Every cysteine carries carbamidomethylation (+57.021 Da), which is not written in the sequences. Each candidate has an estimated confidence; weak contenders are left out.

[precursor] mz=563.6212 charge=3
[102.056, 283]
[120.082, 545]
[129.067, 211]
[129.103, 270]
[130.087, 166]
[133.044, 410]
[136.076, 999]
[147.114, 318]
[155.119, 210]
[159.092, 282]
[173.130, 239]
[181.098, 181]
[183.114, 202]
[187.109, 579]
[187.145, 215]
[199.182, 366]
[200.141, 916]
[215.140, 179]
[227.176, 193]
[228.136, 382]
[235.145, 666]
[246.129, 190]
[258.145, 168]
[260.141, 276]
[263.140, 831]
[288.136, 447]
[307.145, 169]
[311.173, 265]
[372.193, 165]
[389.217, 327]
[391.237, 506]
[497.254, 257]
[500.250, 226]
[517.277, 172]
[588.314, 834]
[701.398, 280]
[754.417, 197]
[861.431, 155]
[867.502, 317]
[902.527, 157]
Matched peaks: 102.056 (E immonium); 129.103 (y1-H2O+); 130.087 (y1-NH3+); 133.044 (C(cam) immonium); 147.114 (y1+); 159.092 (W immonium); 200.141 (a2+); 228.136 (b2+); 258.145 (y2-NH3+); 311.173 (b3-H2O+); 372.193 (y3-NH3+); 389.217 (y3+); 497.254 (b4-H2O+); 500.250 (y4-NH3+); 517.277 (y4+); 588.314 (y5+); 701.398 (y6+); 861.431 (y7+)
Best candidate: NITWIAECIAQNQK [high, 99%]
Modifications: only the fixed ones
Elemental formula: C73H117N21O23S
Backbone bonds with an ion: 7 of 13
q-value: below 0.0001
Source protein: V-type proton ATPase subunit (VMA6, A0A1D8PKX3)
Protein positions: 325-338
Stretches of unproven order: N1-I2, T3-E7, N12-Q13

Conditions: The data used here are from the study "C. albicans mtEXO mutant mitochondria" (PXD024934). Organism(s): Candida albicans. Experimental condition: material: isolated mitochondria; extract: FASP trypsin digest. Proteolytic enzyme: trypsin. For these measurements the instrument was LTQ Orbitrap Elite and fragmentation was done by HCD.